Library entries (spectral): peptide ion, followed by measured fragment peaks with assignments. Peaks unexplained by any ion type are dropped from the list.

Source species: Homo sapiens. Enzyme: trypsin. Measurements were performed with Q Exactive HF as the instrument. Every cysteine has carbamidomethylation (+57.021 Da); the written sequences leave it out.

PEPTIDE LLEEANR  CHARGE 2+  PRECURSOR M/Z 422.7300
158.092,47 y(1)-NH3;
175.119,465 y(1);
199.180,737 a(2);
227.175,80 b(2);
360.196,196 y(3);
489.239,254 y(4);
600.273,187 y(5)-H2O;
618.283,1000 y(5);
731.366,389 y(6)
Match confidence: high

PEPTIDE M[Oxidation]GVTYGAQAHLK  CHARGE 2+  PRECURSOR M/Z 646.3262
129.102,134 y(1)-H2O;
130.087,92 y(1)-NH3;
205.064,583 b(2);
240.134,222 b(3)-CH4SO;
251.151,119 internal HL;
276.136,156 a(3);
304.133,990 b(3);
387.172,137 b(4)-H2O;
397.258,419 y(3);
468.296,127 y(4);
724.404,590 y(7);
887.466,439 y(8);
988.518,1000 y(9)
Match confidence: high

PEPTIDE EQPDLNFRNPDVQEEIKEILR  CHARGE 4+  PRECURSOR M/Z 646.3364
101.071,72 immonium Q;
102.056,424 a(1);
120.081,87 immonium F;
175.119,474 y(1);
185.092,290 internal PD-CO;
212.103,430 internal NP;
213.087,1000 internal PD;
240.098,913 b(2)-H2O;
241.080,347 b(2)-NH3;
258.108,430 b(2);
326.171,161 internal PDL;
329.716,154 y(5)^2;
386.254,83 y(6)^2;
401.286,241 y(3);
440.215,158 internal PDLN;
506.298,69 y(8)-H2O^2;
530.329,551 y(4);
570.324,81 y(9)-H2O^2;
570.816,174 y(9)-NH3^2;
582.058,166 y(19)^4;
582.311,231 y(19)^4 isotope;
628.867,282 y(10)^2;
658.426,780 y(5);
667.358,288 y(16)^3;
705.052,441 y(17)^3;
713.340,213 b(12)^2;
734.904,95 y(12)^2;
743.384,252 y(18)^3;
771.506,476 y(6);
775.745,880 y(19)^3;
900.552,377 y(7);
943.502,69 y(15)^2;
1000.529,240 y(16)^2;
1029.590,492 y(8);
1057.073,353 y(17)^2;
1114.579,213 y(18)^2;
1140.615,140 y(9)-NH3;
1157.639,201 y(9)
Match confidence: high

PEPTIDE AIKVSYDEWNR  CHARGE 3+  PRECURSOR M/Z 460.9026
102.055,228 immonium E;
136.076,855 immonium Y;
157.133,812 a(2);
159.092,310 immonium W;
175.119,1000 y(1);
185.128,237 b(2);
289.163,247 y(2);
475.242,480 y(3);
586.277,231 y(4)-H2O;
604.284,363 y(4);
719.313,277 y(5)
Match confidence: high

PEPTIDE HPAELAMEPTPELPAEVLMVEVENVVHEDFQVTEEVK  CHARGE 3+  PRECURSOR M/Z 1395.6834
110.071,120 immonium H;
130.086,59 y(1)-NH3;
147.113,177 y(1);
169.097,189 internal PA;
199.108,103 internal PT;
227.103,245 internal EP;
229.118,68 internal EV;
235.119,1000 b(2);
246.180,235 y(2);
288.145,366 b(3)-H2O;
298.139,670 internal PAE;
314.173,107 internal AEL;
340.186,283 internal PEL;
357.214,114 y(3)-H2O;
375.220,58 y(3);
397.207,370 internal PAEV;
411.222,168 internal PAEL;
425.202,57 internal EPTP;
435.198,109 b(4);
482.263,123 internal PAELA;
504.267,116 y(4);
510.292,172 internal PAEVL;
538.288,109 internal PTPEL;
548.281,151 b(5);
601.303,114 b(6)-H2O;
605.312,335 y(5);
619.317,215 b(6);
637.319,119 internal PELPAE;
641.333,67 internal PAEVLM;
680.822,105 y(11)^2;
704.376,115 y(6);
750.356,228 b(7);
848.408,95 b(16)-H2O^2;
857.412,215 b(16)^2;
861.390,313 b(8)-H2O;
879.402,710 b(8);
906.944,173 b(17)^2;
907.440,224 b(17)^2 isotope;
954.463,107 b(18)-H2O^2;
963.488,129 b(18)^2;
979.504,211 y(8);
1059.481,171 b(10)-H2O;
1077.504,316 b(10);
1094.525,134 y(9);
1223.559,158 y(10);
1303.590,123 b(12);
1360.637,305 y(11);
1389.999,315 prec-NH3^3;
1398.667,230 b(13)-H2O;
1416.691,414 b(13);
1459.716,253 y(12);
1653.802,171 y(29)^2;
1801.832,61 y(15)
Match confidence: high